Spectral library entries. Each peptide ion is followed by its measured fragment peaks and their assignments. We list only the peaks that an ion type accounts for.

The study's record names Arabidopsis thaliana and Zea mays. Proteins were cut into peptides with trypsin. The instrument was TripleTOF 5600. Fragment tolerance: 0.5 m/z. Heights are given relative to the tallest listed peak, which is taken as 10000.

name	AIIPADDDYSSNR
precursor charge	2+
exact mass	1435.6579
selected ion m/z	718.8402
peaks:
570.25(6411) [y_10++]
741.34(5044) [y_6+]
856.34(1818) [y_7+]
971.39(2988) [y_8+]
972.35(2152) [y_8+ M+1]
1042.40(1835) [y_9+]
1043.40(3635) [b_10-H2O+]
1139.51(10000) [y_10+]
1140.47(4546) [y_10+ M+1]
$$$$
Posterior probability: 0.99

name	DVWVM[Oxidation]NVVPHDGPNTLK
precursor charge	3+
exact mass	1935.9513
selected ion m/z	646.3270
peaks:
159.10(3765) [W immonium]
187.11(6240) [a_2+]
215.12(2305) [b_2+]
243.14(2205) [y_2-NH3+]
361.16(3279) [y_3+]
489.79(1622) [y_9++]
539.25(2205) [y_10++]
572.32(1758) [y_5+]
629.36(5547) [y_6+]
744.36(2349) [y_7+]
881.44(2161) [y_8+]
978.50(10000) [y_9+]
979.47(2688) [y_9+ M+1]
1077.53(1075) [y_10+]
1290.71(4509) [y_12+]
1437.67(2310) [y_13+]
1722.89(2151) [y_15+]
$$$$
Posterior probability: 0.99